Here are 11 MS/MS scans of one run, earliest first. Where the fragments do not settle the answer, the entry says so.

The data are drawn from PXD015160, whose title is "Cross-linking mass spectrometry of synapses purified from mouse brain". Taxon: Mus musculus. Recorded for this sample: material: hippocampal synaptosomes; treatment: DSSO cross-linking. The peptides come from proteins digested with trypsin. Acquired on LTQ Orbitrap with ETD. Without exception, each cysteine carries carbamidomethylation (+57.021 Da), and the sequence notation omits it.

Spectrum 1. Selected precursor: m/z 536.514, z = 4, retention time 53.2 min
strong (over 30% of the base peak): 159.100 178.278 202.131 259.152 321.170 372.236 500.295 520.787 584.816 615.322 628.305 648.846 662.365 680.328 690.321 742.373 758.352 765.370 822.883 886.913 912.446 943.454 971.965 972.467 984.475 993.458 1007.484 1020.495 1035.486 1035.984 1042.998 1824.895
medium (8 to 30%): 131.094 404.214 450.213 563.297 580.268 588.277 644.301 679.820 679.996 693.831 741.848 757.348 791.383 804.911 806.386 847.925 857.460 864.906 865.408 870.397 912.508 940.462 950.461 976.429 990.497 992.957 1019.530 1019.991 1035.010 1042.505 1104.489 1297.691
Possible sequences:
1. M[Oxidation]PPRRDAMPSDANLNSINK (0.50)
2. MPPRRDAM[Oxidation]PSDANLNSINK (0.40)
These differ only in where the modification sits.
Neutral mass: 2142.027 Da
Ion assignments for the leading candidate:
* 131.094 = z(1)+
* 644.301 = c(11)++
* 679.820 = c(12)++
* 857.460 = z(8)+
* 950.461 = c(17)++
* 990.497 = z(18)++
* 1007.484 = c(18)++

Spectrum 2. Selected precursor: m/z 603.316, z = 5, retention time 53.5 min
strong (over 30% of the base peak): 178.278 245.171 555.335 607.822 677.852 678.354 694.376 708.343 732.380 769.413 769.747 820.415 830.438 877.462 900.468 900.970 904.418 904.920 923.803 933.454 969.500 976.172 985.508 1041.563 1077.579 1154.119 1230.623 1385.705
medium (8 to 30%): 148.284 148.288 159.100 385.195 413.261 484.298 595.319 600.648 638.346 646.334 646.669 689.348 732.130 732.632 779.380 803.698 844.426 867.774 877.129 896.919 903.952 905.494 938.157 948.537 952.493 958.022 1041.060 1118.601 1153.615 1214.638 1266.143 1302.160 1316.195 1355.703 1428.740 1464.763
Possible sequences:
1. ARAPAAQPPAEHGPPPPRPAPGPAEPPEPR (0.90)
Formula: C134H206N42O38 | Intensity explained: 64% | Neutral mass: 3011.544 Da
Ion assignments:
* 159.100 = z(1)+
* 245.171 = c(2)+
* 385.195 = z(3)+
* 413.261 = c(4)+
* 484.298 = c(5)+
* 555.335 = c(6)+
* 595.319 = y(5)+
* 600.648 = z(18)+++
* 607.822 = c(12)++
* 638.346 = c(19)+++
* 646.334 = z(19)+++
* 646.669 = z(19)+++ iso1
* 677.852 = z(13)++
* 678.354 = z(13)++ iso1
* 689.348 = z(20)+++
* 694.376 = c(21)+++
* 708.343 = z(6)+
* 769.413 = c(24)+++
* 769.747 = c(24)+++ iso1
* 779.380 = z(7)+
* 820.415 = z(24)+++
* 830.438 = c(17)++
* 867.774 = z(26)+++
* 877.129 = c(27)+++
* 877.462 = c(27)+++ iso1
* 900.468 = z(18)++
* 900.970 = z(18)++ iso1
* 923.803 = z(28)+++
* 933.454 = z(9)+
* 948.537 = c(10)+
* 952.493 = c(29)+++
* 1041.060 = c(21)++
* 1041.563 = c(21)++ iso1
* 1077.579 = c(11)+
* 1153.615 = c(24)++
* 1214.638 = c(12)+
* 1355.703 = z(13)+H+
* 1464.763 = c(15)-H+

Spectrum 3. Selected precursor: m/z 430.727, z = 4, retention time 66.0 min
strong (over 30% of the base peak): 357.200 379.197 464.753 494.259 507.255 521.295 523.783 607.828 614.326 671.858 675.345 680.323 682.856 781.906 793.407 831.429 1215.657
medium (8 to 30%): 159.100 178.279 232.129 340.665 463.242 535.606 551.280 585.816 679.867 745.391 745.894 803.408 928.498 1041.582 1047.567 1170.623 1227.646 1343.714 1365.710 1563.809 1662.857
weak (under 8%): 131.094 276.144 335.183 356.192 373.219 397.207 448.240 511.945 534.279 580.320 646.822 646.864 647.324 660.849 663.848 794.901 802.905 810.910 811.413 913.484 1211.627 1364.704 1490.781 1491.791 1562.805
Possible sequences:
1. VDFQAPRPLEGHTPR (0.99)
Formula: C76H118N24O22 | Intensity explained: 85% | Neutral mass: 1718.879 Da
Ion assignments:
* 159.100 = z(1)+
* 232.129 = c(2)+
* 276.144 = z(5)++
* 340.665 = z(6)++
* 357.200 = z(3)+
* 373.219 = y(3)+
* 379.197 = c(3)+
* 397.207 = z(7)++
* 448.240 = z(12)+++
* 464.753 = c(8)++
* 494.259 = z(4)+
* 507.255 = c(4)+
* 521.295 = c(9)++
* 523.783 = z(9)++
* 535.606 = z(14)+++
* 551.280 = z(5)+
* 585.816 = c(10)++
* 607.828 = z(11)++
* 614.326 = c(11)++
* 671.858 = z(12)++
* 675.345 = c(6)+
* 680.323 = z(6)+
* 682.856 = c(12)++
* 745.391 = z(13)++
* 745.894 = z(13)++ iso1
* 781.906 = c(14)++
* 793.407 = z(7)+
* 802.905 = z(14)++
* 928.498 = c(8)+
* 1041.582 = c(9)+
* 1047.567 = z(9)+H+
* 1170.623 = c(10)+
* 1215.657 = z(11)+H+
* 1227.646 = c(11)+
* 1343.714 = z(12)+H+
* 1364.704 = c(12)+
* 1490.781 = z(13)+H+
* 1491.791 = z(13)+H+ iso1
* 1562.805 = c(14)+

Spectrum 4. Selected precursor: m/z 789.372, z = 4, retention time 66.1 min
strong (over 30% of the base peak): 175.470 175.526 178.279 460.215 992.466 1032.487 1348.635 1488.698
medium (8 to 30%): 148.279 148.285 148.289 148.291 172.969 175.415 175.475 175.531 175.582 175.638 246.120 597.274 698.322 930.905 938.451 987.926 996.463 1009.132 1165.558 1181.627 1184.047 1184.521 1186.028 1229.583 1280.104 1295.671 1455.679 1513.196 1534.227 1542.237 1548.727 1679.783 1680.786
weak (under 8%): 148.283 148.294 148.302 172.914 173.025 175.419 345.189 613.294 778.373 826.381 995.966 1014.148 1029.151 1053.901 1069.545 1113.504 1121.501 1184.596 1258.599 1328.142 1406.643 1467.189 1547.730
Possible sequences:
1. YLPPQTVDHINQEHEGDLEPQTHDVDK (0.90)
Formula: C136H204N38O49 | Intensity explained: 44% | Neutral mass: 3153.459 Da
Ion assignments:
* 246.120 = z(2)+
* 345.189 = z(3)+
* 460.215 = z(4)+
* 597.274 = z(5)+
* 613.294 = y(5)+
* 698.322 = z(6)+
* 826.381 = z(7)+
* 930.905 = z(16)++
* 938.451 = c(16)++
* 987.926 = z(17)++
* 992.466 = z(26)+++
* 995.966 = c(17)++
* 996.463 = c(17)++ iso1
* 1009.132 = c(26)+++
* 1165.558 = z(10)+
* 1181.627 = c(10)+
* 1229.583 = c(21)++
* 1280.104 = c(22)++
* 1295.671 = c(11)+
* 1348.635 = c(23)++
* 1455.679 = c(25)++
* 1513.196 = c(26)++

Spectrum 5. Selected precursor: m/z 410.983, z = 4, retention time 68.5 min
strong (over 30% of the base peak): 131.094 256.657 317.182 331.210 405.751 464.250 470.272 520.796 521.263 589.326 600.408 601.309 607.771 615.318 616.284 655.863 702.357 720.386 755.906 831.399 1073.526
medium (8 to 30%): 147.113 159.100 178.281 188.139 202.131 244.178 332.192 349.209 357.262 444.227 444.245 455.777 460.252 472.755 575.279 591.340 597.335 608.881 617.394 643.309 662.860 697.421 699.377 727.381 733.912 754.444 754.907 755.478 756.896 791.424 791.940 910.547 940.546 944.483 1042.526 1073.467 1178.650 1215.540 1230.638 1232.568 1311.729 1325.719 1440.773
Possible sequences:
1. ISGGRDFHTPIIVTK (0.85)
2. another sequence or form (0.15)
Formula: C74H121N21O21 | Intensity explained: 9% | Neutral mass: 1639.903 Da
Ion assignments:
* 131.094 = z(1)+
* 147.113 = y(1)+
* 331.210 = z(3)+
* 332.192 = c(4)+
* 444.227 = c(8)++
* 755.478 = z(7)+

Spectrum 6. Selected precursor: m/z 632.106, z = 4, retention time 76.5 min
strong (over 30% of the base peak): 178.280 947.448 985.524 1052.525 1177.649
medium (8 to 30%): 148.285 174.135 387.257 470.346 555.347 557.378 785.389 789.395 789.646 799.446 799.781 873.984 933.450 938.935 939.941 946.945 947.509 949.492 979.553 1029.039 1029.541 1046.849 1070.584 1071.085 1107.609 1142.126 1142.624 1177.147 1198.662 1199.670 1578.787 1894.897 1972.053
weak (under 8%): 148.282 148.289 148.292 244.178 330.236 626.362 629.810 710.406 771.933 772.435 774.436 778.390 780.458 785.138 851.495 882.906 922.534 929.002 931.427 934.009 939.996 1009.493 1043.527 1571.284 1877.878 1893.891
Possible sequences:
1. RRGAPQPAAGGAAPVPAAGGGANSLLLK (0.99)
Formula: C109H185N37O32 | Intensity explained: 45% | Neutral mass: 2524.395 Da
Ion assignments:
* 174.135 = c(1)+
* 244.178 = z(2)+
* 330.236 = c(2)+
* 387.257 = c(3)+
* 470.346 = z(4)+
* 555.347 = c(5)+
* 557.378 = z(5)+
* 626.362 = z(14)++
* 710.406 = z(16)++
* 771.933 = c(17)++
* 772.435 = c(17)++ iso1
* 774.436 = z(18)++
* 780.458 = c(7)+
* 799.446 = c(27)+++
* 799.781 = c(27)+++ iso1
* 851.495 = c(8)+
* 873.984 = z(21)++
* 922.534 = c(9)+
* 979.553 = c(10)+
* 985.524 = c(23)++
* 1029.039 = c(24)++
* 1029.541 = c(24)++ iso1
* 1070.584 = z(25)++
* 1071.085 = z(25)++ iso1
* 1107.609 = c(12)+
* 1142.126 = c(26)++
* 1142.624 = c(26)++ iso1
* 1177.147 = z(27)++
* 1177.649 = c(13)-H+
* 1198.662 = c(27)++

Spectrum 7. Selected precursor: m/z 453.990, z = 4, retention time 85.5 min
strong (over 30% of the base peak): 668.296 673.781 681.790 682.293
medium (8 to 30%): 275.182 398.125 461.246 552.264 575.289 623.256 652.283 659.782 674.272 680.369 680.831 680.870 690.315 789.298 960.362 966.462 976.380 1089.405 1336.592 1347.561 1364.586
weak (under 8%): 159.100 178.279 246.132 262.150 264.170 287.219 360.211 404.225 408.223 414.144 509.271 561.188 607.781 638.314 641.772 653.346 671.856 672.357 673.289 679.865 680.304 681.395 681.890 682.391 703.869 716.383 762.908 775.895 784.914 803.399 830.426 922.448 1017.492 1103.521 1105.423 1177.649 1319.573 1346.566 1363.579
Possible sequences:
1. FVSGTEM[Oxidation]LHLAVLHSR (0.90)
Formula: C80H129N23O23S | Intensity explained: 8% | Neutral mass: 1811.931 Da
Ion assignments:
* 159.100 = z(1)+
* 246.132 = z(2)+
* 262.150 = y(2)+
* 264.170 = c(2)+
* 408.223 = c(4)+
* 509.271 = c(5)+
* 638.314 = c(6)+
* 653.346 = z(11)++
* 703.869 = z(12)++
* 716.383 = c(13)++
* 775.895 = z(14)++
* 784.914 = c(14)++
* 1177.649 = z(10)+H+

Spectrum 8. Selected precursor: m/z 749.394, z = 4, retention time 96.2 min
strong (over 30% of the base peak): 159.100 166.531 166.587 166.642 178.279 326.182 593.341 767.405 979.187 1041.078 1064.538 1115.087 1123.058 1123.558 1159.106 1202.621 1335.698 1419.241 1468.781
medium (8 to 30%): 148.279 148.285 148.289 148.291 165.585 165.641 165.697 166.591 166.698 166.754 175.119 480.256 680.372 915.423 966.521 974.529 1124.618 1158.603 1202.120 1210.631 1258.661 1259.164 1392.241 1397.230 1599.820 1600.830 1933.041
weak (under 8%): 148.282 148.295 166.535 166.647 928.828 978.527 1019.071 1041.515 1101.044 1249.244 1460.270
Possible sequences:
1. NPPGPISSEPASPLHTIVIRDPDAAMRR (0.90)
Formula: C129H212N40O40S | Intensity explained: 48% | Neutral mass: 2993.547 Da
Ion assignments:
* 159.100 = z(1)+
* 175.119 = y(1)+
* 326.182 = c(3)+
* 480.256 = c(5)+
* 593.341 = c(6)+
* 680.372 = c(7)+
* 767.405 = c(8)+
* 915.423 = z(8)+
* 966.521 = z(17)++
* 1041.078 = c(20)++
* 1064.538 = c(11)+
* 1115.087 = z(20)++
* 1158.603 = z(21)++
* 1159.106 = z(21)++ iso1
* 1202.120 = z(22)++
* 1202.621 = z(22)++ iso1
* 1258.661 = z(23)++
* 1259.164 = z(23)++ iso1
* 1335.698 = z(25)++
* 1419.241 = c(27)++
* 1599.820 = c(16)+
* 1600.830 = c(16)+ iso1
* 1933.041 = z(17)+H+

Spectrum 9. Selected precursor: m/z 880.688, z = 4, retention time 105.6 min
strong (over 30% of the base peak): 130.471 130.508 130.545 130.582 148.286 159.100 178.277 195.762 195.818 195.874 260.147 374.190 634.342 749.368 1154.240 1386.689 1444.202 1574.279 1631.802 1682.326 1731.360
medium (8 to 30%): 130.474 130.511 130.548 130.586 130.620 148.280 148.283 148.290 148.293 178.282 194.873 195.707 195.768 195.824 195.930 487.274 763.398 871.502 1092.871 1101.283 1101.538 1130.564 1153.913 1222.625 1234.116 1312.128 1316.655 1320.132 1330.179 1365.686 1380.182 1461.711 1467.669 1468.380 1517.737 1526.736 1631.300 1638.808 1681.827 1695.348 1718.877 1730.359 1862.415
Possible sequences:
1. DIKPEYQYM[Oxidation]PRPGLRPAPNSVDVDDFINTR (0.90)
Formula: C155H239N43O49S | Intensity explained: 33% | Neutral mass: 3518.723 Da
Ion assignments:
* 159.100 = z(1)+
* 260.147 = z(2)+
* 374.190 = z(3)+
* 487.274 = z(4)+
* 634.342 = z(5)+
* 749.368 = z(6)+
* 763.398 = c(6)+
* 1234.116 = z(22)++
* 1386.689 = c(24)++
* 1444.202 = c(25)++
* 1517.737 = c(26)++
* 1574.279 = c(27)++
* 1631.300 = c(28)++
* 1631.802 = c(28)++ iso1
* 1681.827 = c(29)++
* 1682.326 = c(29)++ iso1

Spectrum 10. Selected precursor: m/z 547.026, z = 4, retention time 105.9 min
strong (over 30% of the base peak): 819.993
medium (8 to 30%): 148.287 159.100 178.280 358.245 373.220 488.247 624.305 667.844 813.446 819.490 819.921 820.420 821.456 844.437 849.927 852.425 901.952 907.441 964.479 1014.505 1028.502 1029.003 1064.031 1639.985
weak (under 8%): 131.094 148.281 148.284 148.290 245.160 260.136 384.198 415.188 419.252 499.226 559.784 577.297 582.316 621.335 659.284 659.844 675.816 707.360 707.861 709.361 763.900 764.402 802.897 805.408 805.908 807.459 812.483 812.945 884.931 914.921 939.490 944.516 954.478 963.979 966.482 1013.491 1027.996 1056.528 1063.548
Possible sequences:
1. HTQDIDVIEDVM[Oxidation]LRDLEK (0.90)
Formula: C92H153N25O34S | Intensity explained: 24% | Neutral mass: 2184.075 Da
Ion assignments:
* 131.094 = z(1)+
* 260.136 = z(2)+
* 373.220 = z(3)+
* 384.198 = c(3)+
* 488.247 = z(4)+
* 499.226 = c(4)+
* 559.784 = z(9)++
* 624.305 = z(10)++
* 844.437 = z(14)++
* 849.927 = c(14)++
* 901.952 = z(15)++
* 907.441 = c(15)++
* 939.490 = c(8)+
* 963.979 = c(16)++
* 964.479 = c(16)++ iso1
* 1028.502 = c(17)++
* 1029.003 = c(17)++ iso1

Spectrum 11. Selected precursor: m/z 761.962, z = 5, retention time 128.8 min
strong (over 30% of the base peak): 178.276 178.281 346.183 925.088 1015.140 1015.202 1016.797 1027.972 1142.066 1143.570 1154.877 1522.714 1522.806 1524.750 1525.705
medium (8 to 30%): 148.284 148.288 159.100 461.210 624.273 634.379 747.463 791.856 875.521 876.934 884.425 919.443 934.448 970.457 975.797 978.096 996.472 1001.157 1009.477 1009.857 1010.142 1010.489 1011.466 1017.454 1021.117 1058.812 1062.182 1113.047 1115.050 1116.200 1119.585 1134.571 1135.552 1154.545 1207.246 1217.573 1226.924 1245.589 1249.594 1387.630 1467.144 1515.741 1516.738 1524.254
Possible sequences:
1. DGRDYFINHM[Oxidation]TQAIPFDDPRFDSCQIIPPAPR (0.90)
Formula: C168H249N47O51S2 | Intensity explained: 29% | Neutral mass: 3804.774 Da
Ion assignments:
* 159.100 = z(1)+
* 346.183 = c(3)+
* 461.210 = c(4)+
* 624.273 = c(5)+
* 634.379 = z(6)+
* 747.463 = z(7)+
* 791.856 = c(13)++
* 875.521 = z(8)+
* 876.934 = z(15)++
* 884.425 = c(7)+
* 934.448 = z(16)++
* 970.457 = c(16)++
* 978.096 = c(24)+++
* 1027.972 = c(17)++
* 1113.047 = z(19)++
* 1116.200 = z(28)+++
* 1154.545 = z(29)+++
* 1154.877 = z(29)+++ iso1